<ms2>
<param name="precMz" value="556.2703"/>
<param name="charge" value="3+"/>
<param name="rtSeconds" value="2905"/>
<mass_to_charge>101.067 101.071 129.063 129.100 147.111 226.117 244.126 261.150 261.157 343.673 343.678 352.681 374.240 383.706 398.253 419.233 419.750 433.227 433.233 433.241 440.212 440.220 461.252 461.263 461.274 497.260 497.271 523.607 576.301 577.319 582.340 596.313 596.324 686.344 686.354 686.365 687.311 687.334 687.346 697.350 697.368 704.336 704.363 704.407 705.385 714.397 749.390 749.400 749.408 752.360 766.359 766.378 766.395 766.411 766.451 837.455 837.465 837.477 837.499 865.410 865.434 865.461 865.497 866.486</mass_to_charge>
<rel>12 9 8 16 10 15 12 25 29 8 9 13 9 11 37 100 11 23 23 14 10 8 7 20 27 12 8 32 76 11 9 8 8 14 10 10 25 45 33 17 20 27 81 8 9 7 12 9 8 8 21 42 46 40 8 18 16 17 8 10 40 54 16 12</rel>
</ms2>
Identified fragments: {"y1 +K": 147.111, "y2 +N": 261.157, "y3 +L": 374.240, "y4 +S": 461.274, "y5 +D": 576.301, "y6 +Q": 704.363, "y6^2+": 352.681, "b4": 398.253, "b6 +PS": 582.340, "b7 +D": 697.368, "y2-17": 244.126, "y6-18": 686.344, "y6-17": 687.334, "y6-18^2+": 343.678, "y14-98^2+": 749.390, "b8-98": 766.378, "b9-98": 865.461, "b9-98^2+": 433.233, "b10-98^2+": 497.260, "a2": 101.071, "precursor-98^3+": 523.607}
Ranking:
1. AGIRPSDS[Phospho]VQDSLNK | 99%
Formula: C65H112N21O28P | Theoretical neutral mass: 1665.7723 Da | Mass error: +10.0 ppm | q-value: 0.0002 | Measured neutral mass: 1665.789 Da | Residues the ladder does not order: A1-R4, P5-S6, S8-V9

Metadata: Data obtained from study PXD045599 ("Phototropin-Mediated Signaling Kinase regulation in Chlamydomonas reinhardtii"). Sample species: Chlamydomonas reinhardtii. enzyme=trypsin. For these measurements the instrument was TripleTOF 5600.